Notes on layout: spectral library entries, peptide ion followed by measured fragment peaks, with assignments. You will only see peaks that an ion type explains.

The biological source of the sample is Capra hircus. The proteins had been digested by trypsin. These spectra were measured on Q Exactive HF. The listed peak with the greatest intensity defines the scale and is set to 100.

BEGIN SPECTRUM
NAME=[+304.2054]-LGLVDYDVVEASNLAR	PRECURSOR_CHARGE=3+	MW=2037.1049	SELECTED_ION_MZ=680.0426
    '102.05' '14' <Imm-E>
    '136.08' '95' <Imm-Y>
    '175.12' '46' <y1>
    '215.10' '19' <int VD>
    '246.15' '20' <y2>
    '251.10' '40' <int DY-CO>
    '273.12' '8' <int ASN>
    '279.10' '28' <int DY>
    '305.21' '11' <tag ion>
    '328.19' '10' <int LVD>
    '386.20' '11' <int ASNL>
    '390.30' '11' <a1>
    '394.13' '15' <int DYD>
    '418.29' '65' <b1>
    '475.31' '67' <b2>
    '543.29' '9' <y5-NH3>
    '560.31' '27' <y5>
    '560.41' '19' <a3>
    '588.40' '76' <b3>
    '631.35' '83' <y6>
    '687.47' '43' <b4>
    '742.38' '14' <y7-H2O>
    '743.37' '9' <y7-NH3>
    '760.40' '89' <y7>
    '802.49' '77' <b5>
    '859.46' '64' <y8>
    '958.53' '17' <y9>
    '1073.56' '14' <y10>
    '1080.58' '100' <b7>
END SPECTRUM
Match confidence: 99%